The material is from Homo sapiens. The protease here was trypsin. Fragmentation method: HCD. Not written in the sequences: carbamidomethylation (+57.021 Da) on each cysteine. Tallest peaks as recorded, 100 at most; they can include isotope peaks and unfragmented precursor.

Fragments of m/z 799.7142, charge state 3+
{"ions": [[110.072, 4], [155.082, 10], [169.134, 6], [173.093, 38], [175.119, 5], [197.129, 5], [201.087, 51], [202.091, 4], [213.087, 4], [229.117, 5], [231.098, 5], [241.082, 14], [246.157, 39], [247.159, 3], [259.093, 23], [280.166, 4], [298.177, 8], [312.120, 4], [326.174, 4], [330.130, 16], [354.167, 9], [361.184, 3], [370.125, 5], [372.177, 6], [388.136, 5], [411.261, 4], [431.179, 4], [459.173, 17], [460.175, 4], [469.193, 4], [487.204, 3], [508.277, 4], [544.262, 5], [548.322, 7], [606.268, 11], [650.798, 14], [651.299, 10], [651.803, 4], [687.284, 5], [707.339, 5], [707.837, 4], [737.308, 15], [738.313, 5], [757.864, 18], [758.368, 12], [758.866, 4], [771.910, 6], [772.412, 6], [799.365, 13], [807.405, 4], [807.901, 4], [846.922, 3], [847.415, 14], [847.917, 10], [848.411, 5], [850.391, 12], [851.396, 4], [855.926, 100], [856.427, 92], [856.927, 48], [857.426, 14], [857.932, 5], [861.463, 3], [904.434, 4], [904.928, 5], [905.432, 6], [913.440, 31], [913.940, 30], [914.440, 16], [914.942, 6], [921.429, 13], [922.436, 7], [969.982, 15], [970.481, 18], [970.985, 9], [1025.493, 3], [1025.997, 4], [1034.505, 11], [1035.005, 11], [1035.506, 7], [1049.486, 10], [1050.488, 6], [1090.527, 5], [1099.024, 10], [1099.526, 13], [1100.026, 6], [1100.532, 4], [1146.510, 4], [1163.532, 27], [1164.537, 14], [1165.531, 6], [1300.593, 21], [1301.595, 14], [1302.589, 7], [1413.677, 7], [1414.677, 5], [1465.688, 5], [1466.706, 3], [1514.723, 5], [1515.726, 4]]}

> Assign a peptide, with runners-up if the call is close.
AEEELDPVTLHNQALMNMDAR
Estimated probability: 99%

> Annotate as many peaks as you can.
Imm-H = 110.072 | internal PV-CO = 169.134 | a2 = 173.093 | y1 = 175.119 | internal PV = 197.129 | b2 = 201.087 | b2 13C = 202.091 | internal DP = 213.087 | internal LD = 229.117 | internal EE-CO = 231.098 | internal EE-H2O = 241.082 | y2 = 246.157 | y2 13C = 247.159 | internal EE = 259.093 | internal PVT-H2O = 280.166 | internal PVT = 298.177 | b3-H2O = 312.120 | internal LDP = 326.174 | b3 = 330.130 | internal EEL-H2O = 354.167 | y3 = 361.184 | internal EEE-H2O = 370.125 | internal EEL = 372.177 | internal EEE = 388.136 | internal PVTL = 411.261 | a4 = 431.179 | b4 = 459.173 | b4 13C = 460.175 | internal EELD = 487.204 | internal PVTLH = 548.322 | y5 = 606.268 | y11++ = 650.798 | y11++ 13C = 651.299 | y11++ 13C2 = 651.803 | b6 = 687.284 | y12++ = 707.339 | y12++ 13C = 707.837 | y6 = 737.308 | y6 13C = 738.313 | y13++ = 757.864 | y13++ 13C = 758.368 | y13++ 13C2 = 758.866 | y14++ = 807.405 | y14++ 13C = 807.901 | y15-H2O++ = 846.922 | y15-NH3++ = 847.415 | y15-NH3++ 13C = 847.917 | y7 = 850.391 | y7 13C = 851.396 | y15++ = 855.926 | y15++ 13C = 856.427 | y15++ 13C2 = 856.927 | y15++ 13C3 = 857.426 | y16-H2O++ = 904.434 | y16-NH3++ = 904.928 | y16-NH3++ 13C = 905.432 | y16++ = 913.440 | y16++ 13C = 913.940 | y16++ 13C2 = 914.440 | y16++ 13C3 = 914.942 | y8 = 921.429 | y8 13C = 922.436 | y17++ = 969.982 | y17++ 13C = 970.481 | y17++ 13C2 = 970.985 | y18-H2O++ = 1025.493 | y18-H2O++ 13C = 1025.997 | y18++ = 1034.505 | y18++ 13C = 1035.005 | y18++ 13C2 = 1035.506 | y9 = 1049.486 | y9 13C = 1050.488 | y19++ = 1099.024 | y19++ 13C = 1099.526 | y19++ 13C2 = 1100.026 | y19++ 13C3 = 1100.532 | y10-NH3 = 1146.510 | y10 = 1163.532 | y10 13C = 1164.537 | y10 13C2 = 1165.531 | y11 = 1300.593 | y11 13C = 1301.595 | y11 13C2 = 1302.589 | y12 = 1413.677 | y12 13C = 1414.677 | y13 = 1514.723 | y13 13C = 1515.726

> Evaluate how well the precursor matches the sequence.
Using the theoretical m/z of 799.7106, one obtains an error of +4.5 ppm.